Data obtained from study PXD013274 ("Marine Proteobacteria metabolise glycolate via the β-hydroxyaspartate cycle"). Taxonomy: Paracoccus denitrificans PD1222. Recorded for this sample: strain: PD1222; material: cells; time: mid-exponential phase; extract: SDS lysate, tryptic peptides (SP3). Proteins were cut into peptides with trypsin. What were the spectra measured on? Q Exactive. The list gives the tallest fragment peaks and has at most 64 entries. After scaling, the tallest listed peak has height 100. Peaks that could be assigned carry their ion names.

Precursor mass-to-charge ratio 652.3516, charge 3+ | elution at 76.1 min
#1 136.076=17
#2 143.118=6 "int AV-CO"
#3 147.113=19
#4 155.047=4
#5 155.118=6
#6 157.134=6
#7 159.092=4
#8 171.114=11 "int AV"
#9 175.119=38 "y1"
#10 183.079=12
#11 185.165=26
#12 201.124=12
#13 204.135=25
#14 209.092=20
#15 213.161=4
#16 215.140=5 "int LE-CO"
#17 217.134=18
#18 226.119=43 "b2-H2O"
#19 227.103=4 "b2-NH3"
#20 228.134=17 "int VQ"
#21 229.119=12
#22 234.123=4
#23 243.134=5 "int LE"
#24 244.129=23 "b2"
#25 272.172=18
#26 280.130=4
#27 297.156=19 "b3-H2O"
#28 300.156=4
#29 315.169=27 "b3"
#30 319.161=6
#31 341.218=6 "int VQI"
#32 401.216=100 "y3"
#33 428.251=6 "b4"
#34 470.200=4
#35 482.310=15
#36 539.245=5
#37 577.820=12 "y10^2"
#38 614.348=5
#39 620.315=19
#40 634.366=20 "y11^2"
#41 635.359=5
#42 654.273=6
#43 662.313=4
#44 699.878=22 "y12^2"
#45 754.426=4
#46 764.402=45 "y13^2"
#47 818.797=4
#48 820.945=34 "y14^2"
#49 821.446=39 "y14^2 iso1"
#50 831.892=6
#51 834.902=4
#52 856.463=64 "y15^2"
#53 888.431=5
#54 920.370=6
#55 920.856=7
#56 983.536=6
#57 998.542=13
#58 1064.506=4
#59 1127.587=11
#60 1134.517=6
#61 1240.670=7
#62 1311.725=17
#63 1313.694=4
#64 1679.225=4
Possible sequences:
1. DKALEMLAAVQIRDPER - confident
Modified residues: none
Molecular formula: C83H143N25O27S
Monoisotopic mass: 1954.0306 Da
Backbone bonds with an ion: 8 of 16
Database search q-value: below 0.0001
Source protein: ABC transporter related protein (Pden_1251, A1B1G2)
Order taken from the database: D1-K2, A8-D14, P15-E16